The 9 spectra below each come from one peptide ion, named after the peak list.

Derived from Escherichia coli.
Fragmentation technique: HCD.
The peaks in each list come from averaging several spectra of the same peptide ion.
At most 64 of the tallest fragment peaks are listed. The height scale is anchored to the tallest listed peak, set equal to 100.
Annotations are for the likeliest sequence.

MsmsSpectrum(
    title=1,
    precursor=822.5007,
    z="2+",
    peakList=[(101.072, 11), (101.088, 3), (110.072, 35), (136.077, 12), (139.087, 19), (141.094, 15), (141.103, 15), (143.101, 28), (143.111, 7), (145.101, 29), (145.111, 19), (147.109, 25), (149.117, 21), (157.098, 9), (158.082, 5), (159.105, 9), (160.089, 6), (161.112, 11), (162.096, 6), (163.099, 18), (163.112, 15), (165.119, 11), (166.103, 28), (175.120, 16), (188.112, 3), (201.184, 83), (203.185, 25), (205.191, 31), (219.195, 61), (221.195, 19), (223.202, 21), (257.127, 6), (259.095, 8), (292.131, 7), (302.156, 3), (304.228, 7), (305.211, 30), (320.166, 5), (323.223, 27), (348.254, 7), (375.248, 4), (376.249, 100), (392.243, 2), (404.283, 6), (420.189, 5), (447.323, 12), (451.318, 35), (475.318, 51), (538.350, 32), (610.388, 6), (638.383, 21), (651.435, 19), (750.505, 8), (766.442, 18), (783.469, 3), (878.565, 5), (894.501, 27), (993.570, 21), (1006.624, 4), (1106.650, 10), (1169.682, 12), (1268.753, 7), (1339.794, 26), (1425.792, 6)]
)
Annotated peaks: {"451.318": "y1", "538.350": "y2", "651.435": "y3", "750.505": "y4", "878.565": "y5", "1006.624": "y6", "1169.682": "y7", "1268.753": "y8", "376.249": "b1", "475.318": "b2", "638.383": "b3", "766.442": "b4", "894.501": "b5", "993.570": "b6", "1106.650": "b7", "348.254": "a1", "447.323": "a2", "610.388": "a3", "420.189": "YQQ internal", "101.072": "Imm-Q", "136.077": "Imm-Y", "305.211": "whole tag"}
Putative peptide: [+304.2054]-AVYQQVISK[+304.2054] [very high]
Molecular formula: C61[13C]14H126N18[15N]2O20

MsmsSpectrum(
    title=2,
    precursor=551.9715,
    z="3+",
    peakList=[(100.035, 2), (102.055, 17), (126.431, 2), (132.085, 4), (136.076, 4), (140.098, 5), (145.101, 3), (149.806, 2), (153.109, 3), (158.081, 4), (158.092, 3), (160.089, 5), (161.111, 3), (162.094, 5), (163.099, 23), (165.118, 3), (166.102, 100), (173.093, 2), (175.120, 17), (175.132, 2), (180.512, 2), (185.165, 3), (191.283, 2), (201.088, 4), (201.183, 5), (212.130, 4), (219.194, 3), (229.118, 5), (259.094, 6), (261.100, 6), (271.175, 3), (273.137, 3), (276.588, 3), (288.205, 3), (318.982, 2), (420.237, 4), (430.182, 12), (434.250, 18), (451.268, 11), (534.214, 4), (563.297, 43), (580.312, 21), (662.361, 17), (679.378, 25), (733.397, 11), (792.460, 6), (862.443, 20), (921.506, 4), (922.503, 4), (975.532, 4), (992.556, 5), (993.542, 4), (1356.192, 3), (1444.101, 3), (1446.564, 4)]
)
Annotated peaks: {"175.120": "y1", "288.205": "y2", "451.268": "y3", "580.312": "y4", "679.378": "y5", "792.460": "y6", "921.506": "y7", "992.556": "y8", "434.250": "b1", "563.297": "b2", "662.361": "b3", "733.397": "b4", "862.443": "b5", "975.532": "b6", "158.092": "y1-NH3", "271.175": "y2-NH3", "173.093": "AE-CO internal", "201.088": "AE internal", "229.118": "EV internal", "102.055": "Imm-E", "136.076": "Imm-Y", "922.503": "y7 13C"}
Putative peptide: [+304.2054]-EEVAELVEYLR [very high]
Molecular formula: C67[13C]7H120N17[15N]O24

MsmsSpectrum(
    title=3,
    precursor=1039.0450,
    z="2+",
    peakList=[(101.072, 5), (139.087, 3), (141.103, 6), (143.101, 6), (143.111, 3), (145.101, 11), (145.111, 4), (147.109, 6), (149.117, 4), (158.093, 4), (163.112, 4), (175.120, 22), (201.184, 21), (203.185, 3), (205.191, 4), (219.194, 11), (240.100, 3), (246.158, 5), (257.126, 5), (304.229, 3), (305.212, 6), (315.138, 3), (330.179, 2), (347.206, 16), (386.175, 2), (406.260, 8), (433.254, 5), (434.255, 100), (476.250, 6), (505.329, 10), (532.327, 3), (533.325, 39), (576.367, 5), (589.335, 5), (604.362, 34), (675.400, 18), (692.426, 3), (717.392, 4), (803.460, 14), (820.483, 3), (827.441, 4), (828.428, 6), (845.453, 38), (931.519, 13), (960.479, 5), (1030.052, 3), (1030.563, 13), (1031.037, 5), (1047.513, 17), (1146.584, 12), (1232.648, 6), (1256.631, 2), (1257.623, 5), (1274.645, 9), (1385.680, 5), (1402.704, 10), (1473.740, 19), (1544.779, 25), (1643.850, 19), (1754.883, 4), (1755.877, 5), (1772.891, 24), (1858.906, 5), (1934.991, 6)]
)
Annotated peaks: {"175.120": "y1", "246.158": "y2", "347.206": "y3", "476.250": "y4", "589.335": "y5", "717.392": "y6", "845.453": "y7", "960.479": "y8", "1047.513": "y9", "1146.584": "y10", "1274.645": "y11", "1402.704": "y12", "1473.740": "y13", "1544.779": "y14", "1643.850": "y15", "434.255": "b1", "533.325": "b2", "604.362": "b3", "675.400": "b4", "803.460": "b5", "931.519": "b6", "1232.648": "b9", "158.093": "y1-NH3", "330.179": "y3-NH3", "827.441": "y7-H2O", "828.428": "y7-NH3", "1256.631": "y11-H2O", "1257.623": "y11-NH3", "1385.680": "y12-NH3", "406.260": "a1", "505.329": "a2", "576.367": "a3", "1030.052": "p-H2O++", "257.126": "QQ internal", "101.072": "Imm-Q", "305.212": "whole tag"}
Putative peptide: [+304.2054]-EVAAQQVSDQQLETAR [very high]
Molecular formula: C79[13C]7H145N26[15N]O32

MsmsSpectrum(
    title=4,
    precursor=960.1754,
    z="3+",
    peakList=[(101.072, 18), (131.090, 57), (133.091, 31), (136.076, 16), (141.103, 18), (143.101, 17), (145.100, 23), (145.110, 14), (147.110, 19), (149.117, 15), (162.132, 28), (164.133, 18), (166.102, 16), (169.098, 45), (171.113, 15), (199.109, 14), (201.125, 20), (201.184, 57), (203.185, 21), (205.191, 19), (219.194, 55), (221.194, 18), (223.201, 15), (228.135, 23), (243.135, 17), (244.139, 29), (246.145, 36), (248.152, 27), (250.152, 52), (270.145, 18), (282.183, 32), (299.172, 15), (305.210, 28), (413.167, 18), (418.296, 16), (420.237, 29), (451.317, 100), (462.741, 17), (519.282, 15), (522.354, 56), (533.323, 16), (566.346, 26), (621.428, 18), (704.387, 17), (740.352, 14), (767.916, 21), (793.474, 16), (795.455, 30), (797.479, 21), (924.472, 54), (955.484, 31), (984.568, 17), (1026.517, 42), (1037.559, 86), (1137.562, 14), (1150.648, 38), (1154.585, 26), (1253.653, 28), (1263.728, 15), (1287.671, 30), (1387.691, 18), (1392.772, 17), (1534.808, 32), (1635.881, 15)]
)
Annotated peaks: {"451.317": "y1", "522.354": "y2", "621.428": "y3", "984.568": "y6", "1387.691": "y9", "418.296": "b1", "533.323": "b2", "704.387": "b4", "924.472": "b6", "1037.559": "b7", "1150.648": "b8", "1263.728": "b9", "1392.772": "b10", "101.072": "Imm-Q", "136.076": "Imm-Y", "305.210": "whole tag"}
Putative peptide: [+304.2054]-IDGNYGIILEVN[+0.9840]C[+57.0215]QTDFVAK[+304.2054] [very high]
Molecular formula: C114[13C]14H204N30[15N]2O40S

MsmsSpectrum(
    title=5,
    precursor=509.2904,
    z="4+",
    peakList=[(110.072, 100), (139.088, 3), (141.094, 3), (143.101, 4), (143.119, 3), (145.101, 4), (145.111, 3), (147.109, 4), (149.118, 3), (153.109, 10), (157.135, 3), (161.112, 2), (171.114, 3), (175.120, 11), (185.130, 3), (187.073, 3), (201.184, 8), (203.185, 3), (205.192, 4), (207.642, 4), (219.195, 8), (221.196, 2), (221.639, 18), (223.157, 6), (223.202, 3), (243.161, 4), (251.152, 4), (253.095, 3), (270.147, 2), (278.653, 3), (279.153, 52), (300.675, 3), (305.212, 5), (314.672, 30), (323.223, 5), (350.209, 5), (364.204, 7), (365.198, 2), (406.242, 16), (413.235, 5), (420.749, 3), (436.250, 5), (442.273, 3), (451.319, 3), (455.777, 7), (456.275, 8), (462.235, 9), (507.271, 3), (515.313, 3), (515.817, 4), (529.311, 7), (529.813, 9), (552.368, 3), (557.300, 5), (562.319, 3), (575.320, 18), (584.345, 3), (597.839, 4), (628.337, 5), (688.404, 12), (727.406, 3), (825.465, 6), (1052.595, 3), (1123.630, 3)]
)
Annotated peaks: {"175.120": "y1", "462.235": "y4", "575.320": "y5", "688.404": "y6", "825.465": "y7", "413.235": "y7++", "1052.595": "y10", "1123.630": "y11", "562.319": "y11++", "597.839": "y12++", "442.273": "b1", "221.639": "b1++", "557.300": "b2", "279.153": "b2++", "628.337": "b3", "314.672": "b3++", "727.406": "b4", "364.204": "b4++", "420.749": "b5++", "456.275": "b6++", "270.147": "b2-H2O++", "529.311": "a2", "143.119": "AV-CO internal", "157.135": "LA-CO internal", "171.114": "AV internal", "185.130": "LA internal", "187.073": "DA internal", "223.157": "LH-CO internal", "251.152": "LH internal", "365.198": "GGLH internal", "110.072": "Imm-H", "305.212": "whole tag"}
Putative peptide: [+304.2054]-HDAVLAAGGLHIIGTER [very high]
Molecular formula: C82[13C]7H148N27[15N]O26

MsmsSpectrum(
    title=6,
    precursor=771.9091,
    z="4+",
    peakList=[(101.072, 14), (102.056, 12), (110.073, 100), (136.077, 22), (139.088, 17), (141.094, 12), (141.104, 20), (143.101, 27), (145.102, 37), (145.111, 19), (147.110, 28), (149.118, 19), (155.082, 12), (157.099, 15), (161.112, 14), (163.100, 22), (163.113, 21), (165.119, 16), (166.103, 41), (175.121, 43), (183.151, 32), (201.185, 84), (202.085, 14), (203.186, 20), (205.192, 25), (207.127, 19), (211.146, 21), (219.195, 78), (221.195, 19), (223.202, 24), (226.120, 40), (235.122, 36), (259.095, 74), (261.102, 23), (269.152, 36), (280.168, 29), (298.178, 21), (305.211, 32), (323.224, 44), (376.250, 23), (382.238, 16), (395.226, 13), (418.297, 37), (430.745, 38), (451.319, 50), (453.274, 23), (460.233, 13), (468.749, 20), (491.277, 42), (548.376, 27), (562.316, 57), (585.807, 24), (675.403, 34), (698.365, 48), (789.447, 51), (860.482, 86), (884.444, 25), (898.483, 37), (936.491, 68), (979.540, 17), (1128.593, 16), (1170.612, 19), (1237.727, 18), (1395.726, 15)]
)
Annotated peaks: {"451.319": "y1", "936.491": "y6", "468.749": "y6++", "1170.612": "y8", "585.807": "y8++", "1395.726": "y10", "698.365": "y10++", "376.250": "b1", "491.277": "b2", "562.316": "b3", "675.403": "b4", "789.447": "b5", "860.482": "b6", "460.233": "y6-NH3++", "280.168": "PLS-H2O internal", "298.178": "PLS internal", "101.072": "Imm-Q", "110.073": "Imm-H", "305.211": "whole tag"}
Putative peptide: [+304.2054]-ADAINAPLSANSFLPQPHPGNC[+57.0215]GK[+304.2054] [high]
Molecular formula: C121[13C]14H214N38[15N]2O40S

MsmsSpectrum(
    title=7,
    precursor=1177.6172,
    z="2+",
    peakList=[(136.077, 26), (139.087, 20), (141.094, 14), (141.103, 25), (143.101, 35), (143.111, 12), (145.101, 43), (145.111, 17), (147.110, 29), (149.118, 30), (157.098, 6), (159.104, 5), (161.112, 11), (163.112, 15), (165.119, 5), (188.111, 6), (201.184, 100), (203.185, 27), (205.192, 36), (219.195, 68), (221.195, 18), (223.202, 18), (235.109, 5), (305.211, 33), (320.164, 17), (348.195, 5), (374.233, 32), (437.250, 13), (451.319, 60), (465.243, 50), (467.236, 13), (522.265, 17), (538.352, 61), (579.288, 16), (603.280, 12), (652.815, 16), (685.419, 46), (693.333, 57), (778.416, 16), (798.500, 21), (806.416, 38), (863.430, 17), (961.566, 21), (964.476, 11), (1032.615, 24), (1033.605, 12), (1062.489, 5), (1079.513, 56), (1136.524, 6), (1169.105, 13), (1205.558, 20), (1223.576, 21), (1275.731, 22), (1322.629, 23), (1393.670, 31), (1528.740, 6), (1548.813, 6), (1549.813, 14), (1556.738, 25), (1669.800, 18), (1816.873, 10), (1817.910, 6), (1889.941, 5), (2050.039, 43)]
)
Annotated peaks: {"451.319": "y1", "538.352": "y2", "685.419": "y3", "798.500": "y4", "961.566": "y5", "1032.615": "y6", "1275.731": "y9", "1548.813": "y12", "465.243": "b1", "522.265": "b2", "579.288": "b3", "693.333": "b4", "806.416": "b5", "863.430": "b6", "964.476": "b7", "1079.513": "b8", "1136.524": "b9", "1223.576": "b10", "1322.629": "b11", "1393.670": "b12", "1556.738": "b13", "1669.800": "b14", "1816.873": "b15", "1062.489": "b8-NH3", "1205.558": "b10-H2O", "437.250": "a1", "778.416": "a5", "1528.740": "a13", "1169.105": "p-NH3++", "235.109": "AY internal", "348.195": "AYL internal", "136.077": "Imm-Y", "305.211": "whole tag", "1033.605": "y6 13C"}
Putative peptide: [+304.2054]-C[+57.0215]GGNLGTDGSVAYLFSK[+304.2054] [very high]
Molecular formula: C89[13C]14H164N26[15N]2O32S

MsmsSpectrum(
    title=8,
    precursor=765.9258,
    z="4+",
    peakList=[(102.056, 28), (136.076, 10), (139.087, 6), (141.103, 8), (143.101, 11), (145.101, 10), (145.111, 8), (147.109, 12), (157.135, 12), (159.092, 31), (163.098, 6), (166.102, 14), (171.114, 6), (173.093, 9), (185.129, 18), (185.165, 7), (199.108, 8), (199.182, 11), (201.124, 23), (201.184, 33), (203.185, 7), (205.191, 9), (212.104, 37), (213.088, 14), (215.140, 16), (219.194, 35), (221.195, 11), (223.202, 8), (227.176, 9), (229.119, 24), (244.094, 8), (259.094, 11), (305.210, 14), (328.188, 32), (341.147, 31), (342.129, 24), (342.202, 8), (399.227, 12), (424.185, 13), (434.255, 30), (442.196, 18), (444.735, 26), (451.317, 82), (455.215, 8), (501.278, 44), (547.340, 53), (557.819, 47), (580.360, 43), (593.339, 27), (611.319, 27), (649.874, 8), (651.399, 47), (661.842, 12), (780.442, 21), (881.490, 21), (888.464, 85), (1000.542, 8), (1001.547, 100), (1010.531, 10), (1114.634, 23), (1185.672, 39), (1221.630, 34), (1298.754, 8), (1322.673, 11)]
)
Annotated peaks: {"451.317": "y1", "580.360": "y2", "651.399": "y3", "780.442": "y4", "881.490": "y5", "1010.531": "y6", "1221.630": "y8", "611.319": "y8++", "1322.673": "y9", "661.842": "y9++", "434.255": "b1", "547.340": "b2", "888.464": "b5", "1001.547": "b6", "1114.634": "b7", "1185.672": "b8", "1298.754": "b9", "157.135": "LA-CO internal", "171.114": "TP-CO internal", "185.129": "LA internal", "199.108": "TP internal", "199.182": "LL-CO internal", "201.124": "DI-CO internal", "212.104": "PN internal", "213.088": "PD internal", "215.140": "IT internal", "227.176": "LL internal", "229.119": "DI internal", "244.094": "NE internal", "328.188": "LVD internal", "341.147": "PNE internal", "342.129": "PDE internal", "342.202": "DII internal", "399.227": "ALVD internal", "442.196": "TPNE internal", "455.215": "LPDE internal", "102.056": "Imm-E", "305.210": "whole tag"}
Putative peptide: [+304.2054]-ELPDELLALVDIITPNETEAEK[+304.2054] [very high]
Molecular formula: C122[13C]14H226N30[15N]2O46

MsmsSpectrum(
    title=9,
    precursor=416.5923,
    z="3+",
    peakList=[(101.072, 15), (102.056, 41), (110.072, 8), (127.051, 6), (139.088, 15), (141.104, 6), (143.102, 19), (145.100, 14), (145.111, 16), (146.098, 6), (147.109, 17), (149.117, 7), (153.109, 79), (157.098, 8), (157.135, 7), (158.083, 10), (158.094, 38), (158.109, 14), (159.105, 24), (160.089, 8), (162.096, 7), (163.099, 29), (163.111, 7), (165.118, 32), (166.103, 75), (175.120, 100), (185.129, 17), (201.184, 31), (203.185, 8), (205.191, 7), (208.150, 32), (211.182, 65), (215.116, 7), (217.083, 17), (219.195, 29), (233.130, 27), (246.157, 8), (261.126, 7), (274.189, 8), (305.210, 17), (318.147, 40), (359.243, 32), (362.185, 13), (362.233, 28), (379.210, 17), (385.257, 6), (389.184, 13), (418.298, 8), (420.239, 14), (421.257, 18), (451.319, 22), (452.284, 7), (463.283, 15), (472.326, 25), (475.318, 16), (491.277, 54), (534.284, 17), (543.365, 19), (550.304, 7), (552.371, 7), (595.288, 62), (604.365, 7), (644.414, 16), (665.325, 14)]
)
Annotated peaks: {"175.120": "y1", "246.157": "y2", "359.243": "y3", "472.326": "y4", "543.365": "y5", "644.414": "y6", "362.233": "b1", "491.277": "b2", "604.365": "b3", "158.094": "y1-NH3", "463.283": "a2", "102.056": "Imm-E", "305.210": "whole tag"}
Putative peptide: [+304.2054]-GELTAIIAR [very high]
Molecular formula: C48[13C]7H98N15[15N]O16